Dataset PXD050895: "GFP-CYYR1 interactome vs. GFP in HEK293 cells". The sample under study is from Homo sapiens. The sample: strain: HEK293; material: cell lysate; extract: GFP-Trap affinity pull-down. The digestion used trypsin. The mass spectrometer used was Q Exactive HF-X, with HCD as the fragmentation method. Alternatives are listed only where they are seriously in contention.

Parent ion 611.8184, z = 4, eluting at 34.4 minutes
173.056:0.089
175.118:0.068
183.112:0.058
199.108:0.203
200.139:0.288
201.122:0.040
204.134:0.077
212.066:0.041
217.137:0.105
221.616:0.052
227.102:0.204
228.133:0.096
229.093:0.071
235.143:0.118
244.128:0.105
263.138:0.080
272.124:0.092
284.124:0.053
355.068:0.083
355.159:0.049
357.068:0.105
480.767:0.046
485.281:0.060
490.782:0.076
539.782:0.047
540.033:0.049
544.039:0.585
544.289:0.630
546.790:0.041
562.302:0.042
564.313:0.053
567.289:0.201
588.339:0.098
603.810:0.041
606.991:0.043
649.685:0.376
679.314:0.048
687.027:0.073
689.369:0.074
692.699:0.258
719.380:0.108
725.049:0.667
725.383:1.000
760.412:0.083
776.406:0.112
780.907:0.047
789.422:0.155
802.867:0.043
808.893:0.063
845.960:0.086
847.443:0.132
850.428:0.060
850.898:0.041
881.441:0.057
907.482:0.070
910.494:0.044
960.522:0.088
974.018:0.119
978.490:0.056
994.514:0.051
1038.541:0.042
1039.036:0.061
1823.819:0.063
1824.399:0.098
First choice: DGVPEGAQLQGPVHRNPTYRPR
Est. probability: 90%
Modified residues: none | Formula: C105H166N36O32 | Calculated monoisotopic mass: 2443.2469 Da | Precursor mass error: -1.0 ppm | Share of listed intensity explained: 47% | Bond coverage: 9 of 21 | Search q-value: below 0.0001 | Source protein: Y-box-binding protein 3 (YBX3, P16989) | Location: 269-290 | Organism: Homo sapiens | Observed mass: 2443.244 Da
Labelled peaks:
m/z 173.056: b2
m/z 175.118: y1
m/z 244.128: a3
m/z 272.124: b3
m/z 284.124: internal PEG
m/z 355.159: internal PEGA
m/z 544.039: y19^4
m/z 544.289: y19^4+i
m/z 564.313: y14^3
m/z 606.991: y15^3
m/z 649.685: y17^3
m/z 692.699: y18^3
m/z 725.383: y12^2
m/z 780.907: y13-17^2
m/z 789.422: y6
m/z 845.960: y14^2
m/z 974.018: y17^2
m/z 1038.541: y18^2
m/z 1039.036: y18^2+i